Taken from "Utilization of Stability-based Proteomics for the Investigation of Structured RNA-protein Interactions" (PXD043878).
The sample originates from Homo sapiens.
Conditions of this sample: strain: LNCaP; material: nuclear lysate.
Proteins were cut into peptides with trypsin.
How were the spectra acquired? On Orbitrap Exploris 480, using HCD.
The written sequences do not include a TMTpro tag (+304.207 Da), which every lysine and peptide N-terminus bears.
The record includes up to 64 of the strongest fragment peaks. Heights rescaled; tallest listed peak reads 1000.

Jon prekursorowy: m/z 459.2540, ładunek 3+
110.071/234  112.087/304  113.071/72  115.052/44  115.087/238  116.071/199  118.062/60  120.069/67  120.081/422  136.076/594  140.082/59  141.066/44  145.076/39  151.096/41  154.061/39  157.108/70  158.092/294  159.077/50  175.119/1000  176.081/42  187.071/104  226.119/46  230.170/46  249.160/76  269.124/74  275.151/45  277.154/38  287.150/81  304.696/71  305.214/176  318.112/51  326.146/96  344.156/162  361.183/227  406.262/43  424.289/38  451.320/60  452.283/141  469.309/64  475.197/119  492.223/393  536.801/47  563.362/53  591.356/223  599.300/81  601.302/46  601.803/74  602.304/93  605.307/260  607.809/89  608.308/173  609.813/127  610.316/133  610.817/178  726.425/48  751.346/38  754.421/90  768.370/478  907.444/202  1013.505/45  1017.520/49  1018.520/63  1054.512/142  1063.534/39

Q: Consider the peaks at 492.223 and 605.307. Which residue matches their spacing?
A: Taking the difference yields 113.084, in agreement with leucine or isoleucine (L/I), residue mass 113.084.

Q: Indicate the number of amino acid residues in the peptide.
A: It has 8 residues.

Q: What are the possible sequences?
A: FRYLMGER [99%]

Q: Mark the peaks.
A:
175.119  y1
361.183  y3
492.223  y4
605.307  y5
768.370  y6
452.283  b1
304.696  b2(2+)
536.801  b6(2+)
157.108  y1-18
158.092  y1-17
344.156  y3-17
475.197  y4-17
751.346  y6-17
907.444  y7-17
591.356  b2-17
754.421  b3-17
424.289  a1
159.077  internal GE-28
187.071  internal GE
249.160  internal YL-28
277.154  internal YL
318.112  internal MGE
112.087  imm(R-17)
120.081  imm(F)
136.076  imm(Y)
305.214  tag ion